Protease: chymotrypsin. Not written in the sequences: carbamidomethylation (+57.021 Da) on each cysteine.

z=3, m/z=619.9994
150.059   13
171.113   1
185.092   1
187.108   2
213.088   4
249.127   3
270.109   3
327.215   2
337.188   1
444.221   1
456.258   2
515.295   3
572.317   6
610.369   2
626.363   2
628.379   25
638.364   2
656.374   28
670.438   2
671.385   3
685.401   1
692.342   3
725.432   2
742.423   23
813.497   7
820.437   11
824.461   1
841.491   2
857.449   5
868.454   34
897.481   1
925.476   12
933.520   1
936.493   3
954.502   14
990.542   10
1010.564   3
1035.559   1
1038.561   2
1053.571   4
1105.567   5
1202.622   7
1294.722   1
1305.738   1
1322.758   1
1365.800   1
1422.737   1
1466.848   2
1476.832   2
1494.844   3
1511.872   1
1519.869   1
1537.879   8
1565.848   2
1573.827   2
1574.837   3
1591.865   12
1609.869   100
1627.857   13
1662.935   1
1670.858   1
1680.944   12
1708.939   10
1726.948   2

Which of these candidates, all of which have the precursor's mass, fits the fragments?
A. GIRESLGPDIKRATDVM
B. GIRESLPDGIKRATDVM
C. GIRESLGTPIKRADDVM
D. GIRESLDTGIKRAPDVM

Result: B, GIRESLPDGIKRATDVM. Matches (b and y ions) = 16 for A, 19 for B, 10 for C and 10 for D.

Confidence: 99%
Peak annotations: [(150.059, "y1"), (171.113, "b2"), (185.092, "internal-PD-28"), (213.088, "internal-PD"), (249.127, "y2"), (270.109, "internal-PDG"), (327.215, "b3"), (444.221, "internal-RATD"), (456.258, "b4"), (628.379, "a6"), (638.364, "b6-18"), (656.374, "b6"), (692.342, "y6"), (820.437, "y7"), (868.454, "b8"), (897.481, "a9"), (925.476, "b9"), (933.520, "y8"), (990.542, "y9"), (1010.564, "a10"), (1038.561, "b10"), (1105.567, "y10"), (1202.622, "y11"), (1305.738, "b12-17"), (1322.758, "b12"), (1466.848, "a14"), (1476.832, "b14-18"), (1494.844, "b14"), (1591.865, "b15-18"), (1609.869, "b15"), (1670.858, "y15-17"), (1680.944, "a16"), (1708.939, "b16")]